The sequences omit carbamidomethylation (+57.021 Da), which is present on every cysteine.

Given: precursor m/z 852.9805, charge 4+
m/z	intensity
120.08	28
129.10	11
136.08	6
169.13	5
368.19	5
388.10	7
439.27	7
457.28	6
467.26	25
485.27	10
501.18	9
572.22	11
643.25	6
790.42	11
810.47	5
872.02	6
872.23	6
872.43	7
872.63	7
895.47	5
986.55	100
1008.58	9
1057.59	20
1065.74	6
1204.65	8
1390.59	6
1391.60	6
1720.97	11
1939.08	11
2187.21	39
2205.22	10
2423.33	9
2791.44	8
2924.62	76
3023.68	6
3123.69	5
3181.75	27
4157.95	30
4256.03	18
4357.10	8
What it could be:
1) GGIGTVPVGRVETGVLKPGMVVTFAPVNVTTEVK	toss-up, 60%
Fragment annotation: 120.08 immonium F, 129.10 y(1)-H2O, 368.19 b(5)-H2O, 457.28 a(6), 467.26 b(6)-H2O, 485.27 b(6), 790.42 y(7), 986.55 y(9), 1008.58 y(29)^3+, 1057.59 y(10), 1204.65 y(11), 2187.21 b(23)-H2O, 2205.22 b(23), 2423.33 b(25), 2924.62 y(28), 3023.68 y(29), 3181.75 y(31)

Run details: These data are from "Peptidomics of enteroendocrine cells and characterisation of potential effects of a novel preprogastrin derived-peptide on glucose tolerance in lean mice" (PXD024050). Sampled organism(s): Mus musculus. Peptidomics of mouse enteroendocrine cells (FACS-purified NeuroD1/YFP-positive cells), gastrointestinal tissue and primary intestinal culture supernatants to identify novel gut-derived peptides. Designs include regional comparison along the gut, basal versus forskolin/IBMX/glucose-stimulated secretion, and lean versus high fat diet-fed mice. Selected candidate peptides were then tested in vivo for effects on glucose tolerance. Proteolytic enzyme: trypsin. Acquisition instrument: Q Exactive.